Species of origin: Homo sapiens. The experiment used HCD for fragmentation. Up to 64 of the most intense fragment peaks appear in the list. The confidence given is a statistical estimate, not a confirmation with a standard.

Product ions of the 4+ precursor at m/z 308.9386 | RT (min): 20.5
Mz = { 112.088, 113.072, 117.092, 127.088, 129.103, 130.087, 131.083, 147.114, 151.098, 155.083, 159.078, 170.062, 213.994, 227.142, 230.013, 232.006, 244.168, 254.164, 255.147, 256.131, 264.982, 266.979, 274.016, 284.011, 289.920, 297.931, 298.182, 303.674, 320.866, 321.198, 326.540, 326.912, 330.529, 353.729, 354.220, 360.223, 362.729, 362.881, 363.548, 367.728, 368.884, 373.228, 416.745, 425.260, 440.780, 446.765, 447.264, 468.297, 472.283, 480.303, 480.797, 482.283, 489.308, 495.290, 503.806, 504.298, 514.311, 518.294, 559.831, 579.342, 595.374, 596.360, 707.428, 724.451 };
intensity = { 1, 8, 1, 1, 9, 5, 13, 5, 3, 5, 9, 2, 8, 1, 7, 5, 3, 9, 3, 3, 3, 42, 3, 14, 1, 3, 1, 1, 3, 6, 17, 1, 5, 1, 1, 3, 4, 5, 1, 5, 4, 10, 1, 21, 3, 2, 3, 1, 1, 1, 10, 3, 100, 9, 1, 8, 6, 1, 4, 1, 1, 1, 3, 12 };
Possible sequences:
1. PGTPRPLNRPK (confidence 99%)
Modified residues: none; Molecular formula: C54H93N19O14; Share of listed intensity explained: 58%; Cleavages seen: 8 of 10; Precursor neutral mass: 1231.725 Da
Assignments: 147.114: y1 | 244.168: y2 | 514.311: y4 | 724.451: y6 | 362.729: y6++ | 440.780: y7++ | 489.308: y8++ | 326.540: y8+++ | 360.223: y9+++ | 155.083: b2 | 256.131: b3 | 255.147: b5++ | 303.674: b6++ | 495.290: b9++ | 330.529: b9+++ | 362.881: b10+++ | 129.103: y1-H2O | 130.087: y1-NH3 | 227.142: y2-NH3 | 707.428: y6-NH3 | 354.220: y6-NH3++ | 480.797: y8-NH3++ | 559.831: y10-NH3++ | 127.088: a2 | 131.083: int. GT-CO | 159.078: int. GT | 254.164: int. PR | 112.088: imm R-NH3